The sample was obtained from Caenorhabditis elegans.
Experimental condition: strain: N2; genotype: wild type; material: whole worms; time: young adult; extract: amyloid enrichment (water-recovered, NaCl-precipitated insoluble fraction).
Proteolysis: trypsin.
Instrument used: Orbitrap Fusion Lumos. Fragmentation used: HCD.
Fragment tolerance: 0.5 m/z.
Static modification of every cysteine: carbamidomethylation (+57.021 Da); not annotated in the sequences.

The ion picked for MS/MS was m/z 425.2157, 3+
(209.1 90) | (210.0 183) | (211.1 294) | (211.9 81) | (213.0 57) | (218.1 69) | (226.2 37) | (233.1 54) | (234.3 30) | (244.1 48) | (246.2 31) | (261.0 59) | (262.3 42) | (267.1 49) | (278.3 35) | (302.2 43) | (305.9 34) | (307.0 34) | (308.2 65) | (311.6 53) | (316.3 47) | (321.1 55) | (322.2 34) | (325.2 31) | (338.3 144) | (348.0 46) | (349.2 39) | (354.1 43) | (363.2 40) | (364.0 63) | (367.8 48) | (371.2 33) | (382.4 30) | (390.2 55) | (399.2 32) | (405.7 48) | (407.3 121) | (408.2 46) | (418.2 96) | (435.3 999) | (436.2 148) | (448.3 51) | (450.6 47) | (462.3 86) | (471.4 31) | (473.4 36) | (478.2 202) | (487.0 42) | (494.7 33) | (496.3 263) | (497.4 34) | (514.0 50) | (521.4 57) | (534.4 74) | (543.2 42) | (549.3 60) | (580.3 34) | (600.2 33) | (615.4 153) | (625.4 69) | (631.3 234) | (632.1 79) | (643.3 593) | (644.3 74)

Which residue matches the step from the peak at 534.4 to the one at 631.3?
With a residue mass of 97.1, proline (P) matches the gap of 96.9.

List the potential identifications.
AHESAFPVPYR, probability 99%

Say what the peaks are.
338.3 -> y2 +YR, 435.3 -> y3 +P, 534.4 -> y4 +V, 631.3 -> y5 +P, 209.1 -> b2 +AH, 496.3 -> b5 +ESA, 643.3 -> b6 +F, 418.2 -> y3-NH3, 407.3 -> b4-H2O, 408.2 -> b4-H2O M+1, 436.2 -> y3 M+1, 497.4 -> b5 M+1, 632.1 -> y5 M+1, 644.3 -> b6 M+1

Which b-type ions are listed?
b2, b5 and b6.